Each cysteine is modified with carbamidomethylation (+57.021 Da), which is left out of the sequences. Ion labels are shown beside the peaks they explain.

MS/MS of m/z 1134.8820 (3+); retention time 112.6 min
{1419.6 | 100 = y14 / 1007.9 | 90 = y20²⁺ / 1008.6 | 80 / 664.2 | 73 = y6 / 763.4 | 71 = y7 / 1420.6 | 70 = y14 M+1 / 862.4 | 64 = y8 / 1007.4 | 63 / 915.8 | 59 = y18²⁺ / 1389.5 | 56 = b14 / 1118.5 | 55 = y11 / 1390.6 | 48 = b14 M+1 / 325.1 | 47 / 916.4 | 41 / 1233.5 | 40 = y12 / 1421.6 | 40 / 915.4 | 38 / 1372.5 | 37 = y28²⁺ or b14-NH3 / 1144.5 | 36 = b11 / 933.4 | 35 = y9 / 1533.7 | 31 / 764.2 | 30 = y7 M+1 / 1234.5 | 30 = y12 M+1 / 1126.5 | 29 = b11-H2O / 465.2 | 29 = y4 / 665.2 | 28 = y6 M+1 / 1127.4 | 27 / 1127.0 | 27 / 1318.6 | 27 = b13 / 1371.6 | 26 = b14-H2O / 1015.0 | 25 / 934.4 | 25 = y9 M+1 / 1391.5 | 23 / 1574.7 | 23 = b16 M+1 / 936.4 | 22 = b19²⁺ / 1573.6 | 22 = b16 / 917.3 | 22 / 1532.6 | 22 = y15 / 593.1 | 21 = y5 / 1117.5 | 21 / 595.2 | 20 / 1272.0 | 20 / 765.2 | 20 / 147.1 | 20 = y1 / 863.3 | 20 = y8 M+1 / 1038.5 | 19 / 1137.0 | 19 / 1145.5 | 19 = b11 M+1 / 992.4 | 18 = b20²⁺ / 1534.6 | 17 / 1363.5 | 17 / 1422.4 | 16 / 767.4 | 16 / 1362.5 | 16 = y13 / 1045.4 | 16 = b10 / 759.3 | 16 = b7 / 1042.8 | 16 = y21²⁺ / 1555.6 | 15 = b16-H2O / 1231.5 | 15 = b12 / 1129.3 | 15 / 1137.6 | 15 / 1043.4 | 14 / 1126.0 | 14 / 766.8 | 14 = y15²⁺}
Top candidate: EKTDADVASQVSSAPSPSLLGEDGQAVVAQCASK (prob. 99%)
Bond coverage: 19 of 33
From protein: PWWP domain-containing DNA repair factor 3A (Pwwp3a, Q6DID5)
Residues: 121-154
Species: Mus musculus
Stretches of unproven order: E1-V7, A8-Q10, P15-S16, P17-L19, G24-Q25, C31-S33

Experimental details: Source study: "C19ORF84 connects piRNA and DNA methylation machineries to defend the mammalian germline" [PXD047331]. The sample comes from Mus musculus. Proteins were proteolysed with trypsin. These are HCD spectra acquired on Orbitrap Fusion Lumos. MS2 resolution: low (0.5 m/z tolerance).